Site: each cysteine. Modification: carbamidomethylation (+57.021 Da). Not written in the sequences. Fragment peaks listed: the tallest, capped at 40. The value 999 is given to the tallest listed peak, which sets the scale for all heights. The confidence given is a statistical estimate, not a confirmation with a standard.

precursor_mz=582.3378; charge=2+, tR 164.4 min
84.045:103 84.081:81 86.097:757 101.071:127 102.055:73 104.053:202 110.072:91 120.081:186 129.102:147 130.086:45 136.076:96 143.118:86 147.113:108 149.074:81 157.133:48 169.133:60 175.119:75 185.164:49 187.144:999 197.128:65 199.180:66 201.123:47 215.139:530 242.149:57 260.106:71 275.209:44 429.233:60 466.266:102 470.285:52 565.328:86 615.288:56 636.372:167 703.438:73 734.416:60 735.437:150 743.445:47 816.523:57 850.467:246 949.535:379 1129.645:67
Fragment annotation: 187.14 (a2), 86.10 (immonium L/I), 215.14 (b2), 949.54 (y9), 850.47 (y8), 636.37 (y6), 735.44 (y7), 129.10 (y1-H2O), 147.11 (y1), 466.27 (y4), 136.08 (immonium Y), 84.08 (immonium K-NH3), 197.13 (b2-H2O), 429.23 (b4), 130.09 (y1-NH3)
Rank 1: TLVDVGLGYVK [very high]
Calculated monoisotopic mass: 1162.6598 Da | Precursor mass error: +1.1 ppm | Backbone bonds with an ion: 6 of 10 | Precursor neutral mass: 1162.661 Da | Order not shown by the fragments: T1-L2, G6-L7, G8-V10

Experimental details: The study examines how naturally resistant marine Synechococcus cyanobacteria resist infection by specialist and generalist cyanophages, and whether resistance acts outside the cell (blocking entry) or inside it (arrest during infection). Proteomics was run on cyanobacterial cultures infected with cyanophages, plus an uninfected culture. Sample conditions: organism: Synechococcus; treatment: cyanophage infection. Proteolysis: trypsin. Precursors were fragmented using HCD; instrument: Q Exactive.